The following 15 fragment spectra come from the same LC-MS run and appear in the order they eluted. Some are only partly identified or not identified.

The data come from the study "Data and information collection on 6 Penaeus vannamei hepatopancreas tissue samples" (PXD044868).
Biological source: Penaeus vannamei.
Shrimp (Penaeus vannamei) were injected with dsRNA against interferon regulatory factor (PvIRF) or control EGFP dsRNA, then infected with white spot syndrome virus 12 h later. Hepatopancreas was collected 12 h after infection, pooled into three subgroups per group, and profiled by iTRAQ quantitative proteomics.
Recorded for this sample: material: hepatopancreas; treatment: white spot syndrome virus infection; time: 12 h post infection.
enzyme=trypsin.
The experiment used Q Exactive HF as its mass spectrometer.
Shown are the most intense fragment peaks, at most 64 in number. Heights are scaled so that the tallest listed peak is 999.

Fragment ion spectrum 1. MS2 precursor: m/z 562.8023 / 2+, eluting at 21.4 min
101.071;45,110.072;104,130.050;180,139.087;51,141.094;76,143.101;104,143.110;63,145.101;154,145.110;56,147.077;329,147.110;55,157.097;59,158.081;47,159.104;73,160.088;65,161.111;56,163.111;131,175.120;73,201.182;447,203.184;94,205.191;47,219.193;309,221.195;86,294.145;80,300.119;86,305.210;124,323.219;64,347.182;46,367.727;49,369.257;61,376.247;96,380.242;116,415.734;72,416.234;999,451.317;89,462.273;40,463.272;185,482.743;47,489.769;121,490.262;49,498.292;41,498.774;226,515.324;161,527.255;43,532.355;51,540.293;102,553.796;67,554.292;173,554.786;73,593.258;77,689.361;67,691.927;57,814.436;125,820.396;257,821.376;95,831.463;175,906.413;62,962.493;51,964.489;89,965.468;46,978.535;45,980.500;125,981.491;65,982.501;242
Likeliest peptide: (itraq8)-ARPSDFQ
Probability correct: 70%
Close rivals: something unlisted [30%]
Assigned peaks: imm Q = 101.071, y1-NH3 = 130.050, y1 = 147.077, y2 = 294.145, PSD internal = 300.119, b1 = 376.247, b5²⁺ = 416.234, b6²⁺ = 489.769, b2-NH3 = 515.324, b2 = 532.355, precursor-H2O²⁺ = 553.796, precursor-NH3²⁺ = 554.292, y5 = 593.258, b5-NH3 = 814.436, b5 = 831.463, b6 = 978.535

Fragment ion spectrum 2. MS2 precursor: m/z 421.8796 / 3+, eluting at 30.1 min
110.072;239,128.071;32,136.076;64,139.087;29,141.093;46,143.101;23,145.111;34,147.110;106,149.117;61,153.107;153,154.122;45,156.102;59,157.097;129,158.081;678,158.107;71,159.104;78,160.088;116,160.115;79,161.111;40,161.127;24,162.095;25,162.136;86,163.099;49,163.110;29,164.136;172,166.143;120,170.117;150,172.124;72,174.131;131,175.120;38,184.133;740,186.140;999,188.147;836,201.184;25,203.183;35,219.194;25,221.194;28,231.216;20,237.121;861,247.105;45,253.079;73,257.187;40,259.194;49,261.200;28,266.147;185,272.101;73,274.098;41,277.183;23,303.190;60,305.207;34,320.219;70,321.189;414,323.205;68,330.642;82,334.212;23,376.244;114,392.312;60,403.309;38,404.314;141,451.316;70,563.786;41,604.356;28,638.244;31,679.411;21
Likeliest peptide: no confident match

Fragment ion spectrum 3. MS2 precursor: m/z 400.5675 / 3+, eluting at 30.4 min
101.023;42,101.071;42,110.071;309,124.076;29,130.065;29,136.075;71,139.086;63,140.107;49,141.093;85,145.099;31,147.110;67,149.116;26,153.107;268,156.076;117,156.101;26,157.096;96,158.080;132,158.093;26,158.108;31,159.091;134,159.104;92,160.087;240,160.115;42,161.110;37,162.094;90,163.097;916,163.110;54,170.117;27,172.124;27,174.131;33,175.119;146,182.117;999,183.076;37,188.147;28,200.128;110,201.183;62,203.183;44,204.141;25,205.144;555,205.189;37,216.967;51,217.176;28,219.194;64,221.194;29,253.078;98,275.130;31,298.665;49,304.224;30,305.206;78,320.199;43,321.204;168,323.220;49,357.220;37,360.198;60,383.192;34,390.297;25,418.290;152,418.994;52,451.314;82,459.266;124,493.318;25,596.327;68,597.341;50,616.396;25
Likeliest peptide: (itraq8)-IWHVNAR
Probability correct: 75%
Close rivals: something unlisted [25%]
Assigned peaks: imm H = 110.071, y1-NH3 = 158.093, imm W = 159.091, y1 = 175.119, y5²⁺ = 298.665, y3 = 360.198, y6-NH3²⁺ = 383.192, a1 = 390.297, b1 = 418.290, y4 = 459.266, y5 = 596.327

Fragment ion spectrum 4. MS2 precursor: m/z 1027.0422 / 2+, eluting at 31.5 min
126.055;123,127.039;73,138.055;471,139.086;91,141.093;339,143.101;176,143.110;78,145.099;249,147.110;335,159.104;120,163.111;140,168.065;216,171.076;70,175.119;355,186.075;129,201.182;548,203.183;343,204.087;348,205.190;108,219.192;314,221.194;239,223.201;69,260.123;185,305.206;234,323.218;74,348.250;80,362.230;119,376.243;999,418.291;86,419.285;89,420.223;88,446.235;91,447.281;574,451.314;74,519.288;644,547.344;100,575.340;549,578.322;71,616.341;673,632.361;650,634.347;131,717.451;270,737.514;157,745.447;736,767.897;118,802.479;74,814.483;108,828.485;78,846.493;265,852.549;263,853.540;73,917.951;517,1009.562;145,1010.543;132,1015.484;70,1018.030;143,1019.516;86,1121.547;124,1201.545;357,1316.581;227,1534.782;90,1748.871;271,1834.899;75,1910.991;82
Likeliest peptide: (itraq8)-K(itraq8)DGEYAFDVSSAR
Probability correct: 99%
Close rivals: -
Chemical formula: C76[13C]14H141N23[15N]2O29 | Calculated mass: 2052.0737 Da | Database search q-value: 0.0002 | From protein: Protein disulfide-isomerase A5 (C7M84_003451, A0A423TN25)
Assigned peaks: y1 = 175.119, y4 = 420.223, y5 = 519.288, b1 = 737.514, b8²⁺ = 767.897, b2 = 852.549, y9 = 1015.484, precursor-H2O²⁺ = 1018.030, y11 = 1201.545, y12 = 1316.581, b8 = 1534.782

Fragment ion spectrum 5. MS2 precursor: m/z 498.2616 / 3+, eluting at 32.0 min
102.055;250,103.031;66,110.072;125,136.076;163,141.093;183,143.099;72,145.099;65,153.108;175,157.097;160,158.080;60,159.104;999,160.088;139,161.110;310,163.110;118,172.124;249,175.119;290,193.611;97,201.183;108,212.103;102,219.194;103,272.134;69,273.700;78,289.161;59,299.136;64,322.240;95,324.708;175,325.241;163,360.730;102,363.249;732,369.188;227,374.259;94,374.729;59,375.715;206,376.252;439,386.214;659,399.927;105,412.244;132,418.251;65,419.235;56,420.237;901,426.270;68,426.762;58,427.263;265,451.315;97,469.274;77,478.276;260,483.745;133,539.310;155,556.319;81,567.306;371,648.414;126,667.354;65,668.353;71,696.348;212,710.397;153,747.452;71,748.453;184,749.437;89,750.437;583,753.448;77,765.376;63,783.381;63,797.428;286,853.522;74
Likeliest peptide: (itraq8)-DFESAT(-h2o)GIPNR
Probability correct: 85%
Close rivals: something unlisted [15%]
Chemical formula: C58[13C]7H101N18[15N]O21 | Calculated mass: 1491.7625 Da | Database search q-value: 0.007
Assigned peaks: imm E = 102.055, y1 = 175.119, y3²⁺ = 193.611, AT(-h2o)G internal = 212.103, y2-NH3 = 272.134, y2 = 289.161, SAT(-h2o)G internal = 299.136, y3-NH3 = 369.188, y3 = 386.214, b1 = 420.237, a2 = 539.310, y5 = 556.319, b2 = 567.306, a3 = 668.353, b3 = 696.348, y7 = 710.397, b4-H2O = 765.376, b4 = 783.381, y8 = 797.428

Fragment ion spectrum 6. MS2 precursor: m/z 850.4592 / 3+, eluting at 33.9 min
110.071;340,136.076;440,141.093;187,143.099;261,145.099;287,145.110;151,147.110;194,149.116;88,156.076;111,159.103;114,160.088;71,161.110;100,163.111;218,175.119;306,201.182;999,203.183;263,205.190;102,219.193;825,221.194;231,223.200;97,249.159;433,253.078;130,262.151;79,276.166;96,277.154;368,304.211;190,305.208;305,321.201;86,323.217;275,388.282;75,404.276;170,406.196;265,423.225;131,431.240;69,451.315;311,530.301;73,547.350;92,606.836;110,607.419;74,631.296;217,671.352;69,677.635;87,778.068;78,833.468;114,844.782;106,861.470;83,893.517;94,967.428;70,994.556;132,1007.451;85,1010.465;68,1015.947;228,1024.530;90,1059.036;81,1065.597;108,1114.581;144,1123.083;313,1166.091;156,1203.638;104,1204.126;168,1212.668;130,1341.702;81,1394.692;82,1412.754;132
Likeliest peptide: K(itraq8)NEQGYLAEFATGNDRK(itraq8)
Probability correct: 98%
Close rivals: -
Chemical formula: C97[13C]14H177N31[15N]2O35 | Calculated mass: 2548.3495 Da | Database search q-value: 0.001 | From protein: 14-3-3 epsilon-like transcript variant 2 (H8YRY7)
Assigned peaks: imm Y = 136.076, y2²⁺ = 304.211, b5²⁺ = 431.240, y1 = 451.315, b2 = 547.350, y8²⁺ = 606.836, y2 = 607.419, y9²⁺ = 671.352, precursor-NH3³⁺ = 844.782, b5 = 861.470, y5 = 893.517, y6 = 994.556, b6 = 1024.530, y16²⁺ = 1059.036, y7 = 1065.597, y8 = 1212.668, y9 = 1341.702, y10 = 1412.754

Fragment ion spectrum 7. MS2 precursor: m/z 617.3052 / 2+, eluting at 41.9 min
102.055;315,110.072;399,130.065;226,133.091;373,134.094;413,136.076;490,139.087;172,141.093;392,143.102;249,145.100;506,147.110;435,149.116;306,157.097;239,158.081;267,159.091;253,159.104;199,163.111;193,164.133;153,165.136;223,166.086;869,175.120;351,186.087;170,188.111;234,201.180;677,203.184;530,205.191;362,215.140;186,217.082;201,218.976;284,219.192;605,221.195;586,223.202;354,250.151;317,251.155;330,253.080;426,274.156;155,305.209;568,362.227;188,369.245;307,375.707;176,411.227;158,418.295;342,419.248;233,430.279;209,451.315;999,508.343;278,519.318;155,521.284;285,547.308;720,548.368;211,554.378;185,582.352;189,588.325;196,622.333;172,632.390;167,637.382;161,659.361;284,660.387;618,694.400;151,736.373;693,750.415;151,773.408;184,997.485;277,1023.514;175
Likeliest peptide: (itraq8)-TDTNFGGAF
Probability correct: 65%
Close rivals: something unlisted [35%]
Assigned peaks: y1 = 166.086, whole tag = 305.209, b2 = 521.284, b3 = 622.333, b4 = 736.373, b7 = 997.485

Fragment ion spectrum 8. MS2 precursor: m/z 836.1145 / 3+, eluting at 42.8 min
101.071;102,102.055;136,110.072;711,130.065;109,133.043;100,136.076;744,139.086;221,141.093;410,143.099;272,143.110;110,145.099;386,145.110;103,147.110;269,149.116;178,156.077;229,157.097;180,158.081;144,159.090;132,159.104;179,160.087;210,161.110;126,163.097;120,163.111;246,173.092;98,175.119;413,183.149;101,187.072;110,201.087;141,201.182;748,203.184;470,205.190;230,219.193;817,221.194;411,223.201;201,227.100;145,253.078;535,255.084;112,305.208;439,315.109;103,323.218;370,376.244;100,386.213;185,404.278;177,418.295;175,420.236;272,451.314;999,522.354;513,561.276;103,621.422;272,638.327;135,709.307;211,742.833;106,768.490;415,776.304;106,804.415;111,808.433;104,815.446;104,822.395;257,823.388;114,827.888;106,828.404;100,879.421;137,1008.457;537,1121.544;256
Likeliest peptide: (itraq8)-DC(cam)EIGEIGSGASGTVFVAK(itraq8) picked at isotope +1
Probability correct: 99%
Close rivals: -
Chemical formula: C94[13C]14H177N27[15N]2O36S | Calculated mass: 2504.3042 Da | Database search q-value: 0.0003 | From protein: non-specific serine/threonine protein kinase (C7M84_014002, A0A423SUJ3)
Assigned peaks: imm E = 102.055, imm C(cam) = 133.043, b1 = 420.236, y1 = 451.314, y2 = 522.354, y3 = 621.422, b3 = 709.307, y4 = 768.490, b4 = 822.395, b5 = 879.421, b6 = 1008.457, b7 = 1121.544

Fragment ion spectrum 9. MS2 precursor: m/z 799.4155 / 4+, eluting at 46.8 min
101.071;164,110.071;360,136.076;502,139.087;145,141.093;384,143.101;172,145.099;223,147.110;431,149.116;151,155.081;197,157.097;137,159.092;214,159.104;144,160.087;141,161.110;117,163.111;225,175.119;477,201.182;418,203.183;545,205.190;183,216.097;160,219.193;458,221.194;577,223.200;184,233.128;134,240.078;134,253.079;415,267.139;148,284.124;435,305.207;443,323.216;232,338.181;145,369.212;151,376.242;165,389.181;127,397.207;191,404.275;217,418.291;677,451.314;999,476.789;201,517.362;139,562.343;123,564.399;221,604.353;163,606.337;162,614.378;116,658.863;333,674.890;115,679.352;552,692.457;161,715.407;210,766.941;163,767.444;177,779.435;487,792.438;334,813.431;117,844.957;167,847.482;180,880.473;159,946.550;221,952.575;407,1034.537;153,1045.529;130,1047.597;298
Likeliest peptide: (itraq8)-TEAYDK(itraq8)LQMAQSDANQINNLYR
Probability correct: 99%
Close rivals: -
Chemical formula: C123[13C]14H220N38[15N]2O45S | Calculated mass: 3193.6287 Da | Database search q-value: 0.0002
Assigned peaks: imm Q = 101.071, imm Y = 136.076, y1 = 175.119, y2 = 338.181, b3 = 606.337, b6²⁺ = 658.863, y5 = 679.352, b7²⁺ = 715.407, b8²⁺ = 779.435, y6 = 792.438, b9²⁺ = 844.957, b10²⁺ = 880.473, y8 = 1034.537, b13²⁺ = 1045.529

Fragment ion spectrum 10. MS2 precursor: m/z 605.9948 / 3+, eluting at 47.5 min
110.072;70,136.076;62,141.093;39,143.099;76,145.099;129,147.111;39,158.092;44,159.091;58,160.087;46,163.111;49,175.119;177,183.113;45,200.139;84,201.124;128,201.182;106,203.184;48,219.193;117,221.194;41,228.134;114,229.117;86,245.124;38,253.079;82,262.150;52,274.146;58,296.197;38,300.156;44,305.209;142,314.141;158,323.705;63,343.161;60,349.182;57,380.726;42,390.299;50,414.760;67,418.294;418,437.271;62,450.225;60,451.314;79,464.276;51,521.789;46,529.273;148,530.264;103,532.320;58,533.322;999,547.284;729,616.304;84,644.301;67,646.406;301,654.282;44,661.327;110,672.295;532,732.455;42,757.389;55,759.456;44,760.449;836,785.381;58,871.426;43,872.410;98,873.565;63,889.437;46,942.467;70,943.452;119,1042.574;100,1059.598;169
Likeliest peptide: unidentified

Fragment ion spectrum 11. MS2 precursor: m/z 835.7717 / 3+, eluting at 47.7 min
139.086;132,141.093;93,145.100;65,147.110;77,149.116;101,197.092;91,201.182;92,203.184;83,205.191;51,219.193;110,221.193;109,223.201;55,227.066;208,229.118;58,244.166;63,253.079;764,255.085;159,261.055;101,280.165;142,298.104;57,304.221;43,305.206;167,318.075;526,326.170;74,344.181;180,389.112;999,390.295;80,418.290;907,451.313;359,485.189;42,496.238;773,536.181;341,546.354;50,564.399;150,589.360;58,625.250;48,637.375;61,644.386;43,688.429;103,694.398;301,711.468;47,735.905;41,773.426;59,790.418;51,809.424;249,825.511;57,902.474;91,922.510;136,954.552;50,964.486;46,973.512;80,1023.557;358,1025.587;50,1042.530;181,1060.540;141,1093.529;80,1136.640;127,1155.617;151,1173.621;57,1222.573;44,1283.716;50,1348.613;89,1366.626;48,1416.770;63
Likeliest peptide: (itraq8)-LQEDSSEEGSIAENFLK(itraq8) picked at isotope +1
Probability correct: 99%
Close rivals: -
Chemical formula: C94[13C]14H174N26[15N]2O39 | Calculated mass: 2503.2903 Da | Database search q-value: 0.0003 | From protein: Putative transport and Golgi organization protein 1 (C7M84_009288, A0A3R7QMM2)
Assigned peaks: a1 = 390.295, b1 = 418.290, y1 = 451.313, b2 = 546.354, y2 = 564.399, y3 = 711.468, b4 = 790.418, y4 = 825.511, y5 = 954.552, b6 = 964.486, y6 = 1025.587, b7 = 1093.529, b8 = 1222.573, b10-H2O = 1348.613, b10 = 1366.626

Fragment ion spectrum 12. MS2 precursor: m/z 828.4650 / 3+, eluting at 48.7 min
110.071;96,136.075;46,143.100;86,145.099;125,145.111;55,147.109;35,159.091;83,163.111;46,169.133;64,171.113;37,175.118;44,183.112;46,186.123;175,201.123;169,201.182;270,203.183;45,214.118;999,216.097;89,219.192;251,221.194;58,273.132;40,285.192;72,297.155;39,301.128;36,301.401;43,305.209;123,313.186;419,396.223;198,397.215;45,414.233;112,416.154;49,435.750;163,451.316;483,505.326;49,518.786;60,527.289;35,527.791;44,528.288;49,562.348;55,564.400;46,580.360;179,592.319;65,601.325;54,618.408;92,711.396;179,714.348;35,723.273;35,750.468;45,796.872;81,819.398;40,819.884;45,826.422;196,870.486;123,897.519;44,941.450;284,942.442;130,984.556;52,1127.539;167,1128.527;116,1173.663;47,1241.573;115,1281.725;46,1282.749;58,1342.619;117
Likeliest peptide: (itraq8)-SILHDPSFPVTSFGEIK(itraq8) picked at isotope +1
Probability correct: 99%
Close rivals: -
Chemical formula: C101[13C]14H180N26[15N]2O32 | Calculated mass: 2481.3729 Da | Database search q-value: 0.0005 | From protein: Oplophorus-luciferin 2-monooxygenase non-catalytic subunit (C7M84_008982, A0A3R7PP05)
Assigned peaks: imm H = 110.071, whole tag = 305.209, b5²⁺ = 435.750, y1 = 451.316, b2 = 505.326, b7-H2O²⁺ = 518.786, b7²⁺ = 527.791, b7²⁺ isotope = 528.288, y2 = 564.400, b8-H2O²⁺ = 592.319, b8²⁺ = 601.325, b3 = 618.408, y4 = 750.468, b5 = 870.486, y5 = 897.519, y6 = 984.556, y9 = 1281.725

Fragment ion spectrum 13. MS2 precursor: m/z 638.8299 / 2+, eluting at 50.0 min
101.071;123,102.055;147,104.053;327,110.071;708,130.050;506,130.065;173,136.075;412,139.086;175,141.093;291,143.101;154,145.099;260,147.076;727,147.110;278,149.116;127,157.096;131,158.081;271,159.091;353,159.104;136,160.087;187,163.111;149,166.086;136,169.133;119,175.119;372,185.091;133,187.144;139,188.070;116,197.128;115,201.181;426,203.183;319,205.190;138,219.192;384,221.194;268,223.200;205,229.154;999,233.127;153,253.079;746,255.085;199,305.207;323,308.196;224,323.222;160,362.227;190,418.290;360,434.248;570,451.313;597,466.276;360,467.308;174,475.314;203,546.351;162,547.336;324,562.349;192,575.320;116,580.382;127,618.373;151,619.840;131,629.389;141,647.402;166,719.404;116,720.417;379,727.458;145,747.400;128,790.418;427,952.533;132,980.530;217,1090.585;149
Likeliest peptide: (itraq8)-TGVTGPYMF
Probability correct: 50%
Close rivals: something unlisted [50%]
Assigned peaks: imm M = 104.053, imm Y = 136.075, y1 = 166.086, b3 = 562.349, b5 = 720.417, b7 = 980.530

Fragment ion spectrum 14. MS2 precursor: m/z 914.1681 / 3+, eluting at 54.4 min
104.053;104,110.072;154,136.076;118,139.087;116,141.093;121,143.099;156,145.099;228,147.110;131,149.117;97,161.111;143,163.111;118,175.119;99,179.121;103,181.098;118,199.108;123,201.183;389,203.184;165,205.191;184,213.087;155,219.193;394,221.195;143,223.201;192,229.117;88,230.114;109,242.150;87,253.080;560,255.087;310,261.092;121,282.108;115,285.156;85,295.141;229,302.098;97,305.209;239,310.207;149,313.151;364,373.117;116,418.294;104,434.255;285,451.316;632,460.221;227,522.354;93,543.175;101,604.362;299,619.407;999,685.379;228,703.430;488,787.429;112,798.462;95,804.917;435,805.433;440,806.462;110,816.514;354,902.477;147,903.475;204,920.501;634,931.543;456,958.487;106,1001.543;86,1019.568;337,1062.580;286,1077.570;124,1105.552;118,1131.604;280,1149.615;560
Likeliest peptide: (itraq8)-EGLVIDMSPTNFLVN(deam)GEPAK(itraq8)
Probability correct: 90%
Close rivals: -
Chemical formula: C108[13C]14H198N28[15N]2O38S | Calculated mass: 2739.4614 Da | From protein: Hemolymph clottable protein (C7M84_016267, A0A423SNP0)
Assigned peaks: imm M = 104.053, PT-H2O internal = 181.098, PT internal = 199.108, ID internal = 229.117, PTN-H2O internal = 295.141, N(deam)GE internal = 302.098, y3²⁺ = 310.207, PTN internal = 313.151, b1 = 434.255, y1 = 451.316, PTNF internal = 460.221, y2 = 522.354, b3 = 604.362, y3 = 619.407, b4 = 703.430, y12-H2O²⁺ = 787.429, b5 = 816.514, y6-NH3 = 903.475, y6 = 920.501, b6 = 931.543, y7 = 1019.568, b7 = 1062.580, b8-H2O = 1131.604, b8 = 1149.615

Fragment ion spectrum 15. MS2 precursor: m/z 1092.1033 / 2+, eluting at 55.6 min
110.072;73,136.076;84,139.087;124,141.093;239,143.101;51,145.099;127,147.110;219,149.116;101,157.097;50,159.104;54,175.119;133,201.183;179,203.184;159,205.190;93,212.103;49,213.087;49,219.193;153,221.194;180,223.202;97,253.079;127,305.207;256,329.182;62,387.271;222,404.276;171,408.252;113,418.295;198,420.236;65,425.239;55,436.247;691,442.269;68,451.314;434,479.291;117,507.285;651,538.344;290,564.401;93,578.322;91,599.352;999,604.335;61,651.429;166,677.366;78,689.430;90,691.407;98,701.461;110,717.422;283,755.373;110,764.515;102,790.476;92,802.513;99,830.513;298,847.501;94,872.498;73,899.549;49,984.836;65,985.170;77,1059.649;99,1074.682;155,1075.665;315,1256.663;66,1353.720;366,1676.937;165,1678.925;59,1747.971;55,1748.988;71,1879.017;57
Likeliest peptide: (itraq8)-MAPLLPPGFLQDPDLVR
Probability correct: 99%
Close rivals: -
Chemical formula: C94[13C]7H163N24[15N]O26S | Calculated mass: 2182.2127 Da | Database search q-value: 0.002 | From protein: Putative RB13-6 antigen (C7M84_005988, A0A423TG70)
Assigned peaks: y1 = 175.119, DP internal = 213.087, y3 = 387.271, PDLV internal = 425.239, b1 = 436.247, a2 = 479.291, b2 = 507.285, y5 = 599.352, y12²⁺ = 677.366, a4 = 689.430, b4 = 717.422, a5 = 802.513, b5 = 830.513, y11 = 1256.663, y12 = 1353.720, y15 = 1676.937, y16 = 1747.971, y16 isotope = 1748.988